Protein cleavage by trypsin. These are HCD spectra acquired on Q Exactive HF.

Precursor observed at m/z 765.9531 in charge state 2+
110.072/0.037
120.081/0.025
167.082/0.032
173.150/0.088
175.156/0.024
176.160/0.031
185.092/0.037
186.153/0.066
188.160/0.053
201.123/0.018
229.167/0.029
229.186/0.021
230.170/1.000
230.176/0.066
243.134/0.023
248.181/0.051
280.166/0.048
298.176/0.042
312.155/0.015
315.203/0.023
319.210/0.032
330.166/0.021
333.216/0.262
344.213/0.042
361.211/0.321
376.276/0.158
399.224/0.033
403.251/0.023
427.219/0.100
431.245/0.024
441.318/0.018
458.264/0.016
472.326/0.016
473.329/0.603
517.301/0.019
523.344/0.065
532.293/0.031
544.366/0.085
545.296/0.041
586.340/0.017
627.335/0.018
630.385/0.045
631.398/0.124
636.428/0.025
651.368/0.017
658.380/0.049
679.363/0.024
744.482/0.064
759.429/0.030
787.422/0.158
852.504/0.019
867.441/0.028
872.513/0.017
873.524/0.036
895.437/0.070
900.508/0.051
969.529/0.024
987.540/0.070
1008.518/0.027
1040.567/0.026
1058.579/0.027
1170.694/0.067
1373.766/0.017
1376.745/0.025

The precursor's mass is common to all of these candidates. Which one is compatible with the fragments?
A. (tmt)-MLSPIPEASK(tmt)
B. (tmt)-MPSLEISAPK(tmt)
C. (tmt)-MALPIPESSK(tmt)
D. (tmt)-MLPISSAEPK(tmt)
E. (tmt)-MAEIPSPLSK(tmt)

B, peptide (tmt)-MPSLEISAPK(tmt).

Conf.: 99%
Fragment ions:
230.17 tag ion
473.33 y2
361.21 b1
333.22 a1
787.42 b5
376.28 y1
631.40 y4
427.22 PSLE internal
544.37 y3
987.54 b7
1170.69 y9
744.48 y5
900.51 b6
658.38 b4
280.17 PSL-H2O internal
630.39 a4
298.18 PSL internal
545.30 b3
185.09 PS internal
873.52 y6
167.08 PS-H2O internal
759.43 a5
1058.58 b8
1040.57 b8-H2O
969.53 b7-H2O
243.13 LE internal
330.17 SLE internal
517.30 a3
627.34 PSLEIS internal
201.12 SL internal
872.51 a6
458.26 b2
312.16 SLE-H2O internal
Probably mixed in: (tmt)-NSTFSEIFK(tmt) (2+), giving b2 431.25, y2 523.34, b3 532.29, y3 636.43, b4 679.36, y5 852.50, b6 895.44, b7 1008.52